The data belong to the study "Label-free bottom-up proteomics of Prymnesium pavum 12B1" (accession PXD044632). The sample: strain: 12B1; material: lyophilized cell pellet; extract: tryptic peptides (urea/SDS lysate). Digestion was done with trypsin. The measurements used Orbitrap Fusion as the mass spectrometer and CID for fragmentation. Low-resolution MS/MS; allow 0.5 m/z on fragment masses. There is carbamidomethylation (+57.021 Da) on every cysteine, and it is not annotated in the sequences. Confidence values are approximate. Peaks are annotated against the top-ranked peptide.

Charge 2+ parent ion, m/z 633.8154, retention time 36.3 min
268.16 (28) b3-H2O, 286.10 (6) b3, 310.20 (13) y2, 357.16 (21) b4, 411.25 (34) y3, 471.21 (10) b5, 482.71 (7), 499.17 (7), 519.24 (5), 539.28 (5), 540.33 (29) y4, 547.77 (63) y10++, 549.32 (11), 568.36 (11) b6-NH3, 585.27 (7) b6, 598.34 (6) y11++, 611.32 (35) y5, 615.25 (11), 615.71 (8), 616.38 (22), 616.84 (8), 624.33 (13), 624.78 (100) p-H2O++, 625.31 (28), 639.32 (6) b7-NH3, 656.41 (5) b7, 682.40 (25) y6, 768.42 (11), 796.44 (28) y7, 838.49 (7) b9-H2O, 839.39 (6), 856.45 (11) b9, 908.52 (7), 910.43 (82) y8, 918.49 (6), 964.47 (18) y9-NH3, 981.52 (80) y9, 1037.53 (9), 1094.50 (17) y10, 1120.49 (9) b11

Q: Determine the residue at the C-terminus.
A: The residue is lysine (K).

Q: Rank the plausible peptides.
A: ATIANNAAETYK
Posterior probability: 0.99

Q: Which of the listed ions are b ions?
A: b3, b4, b5, b6, b7, b9 and b11.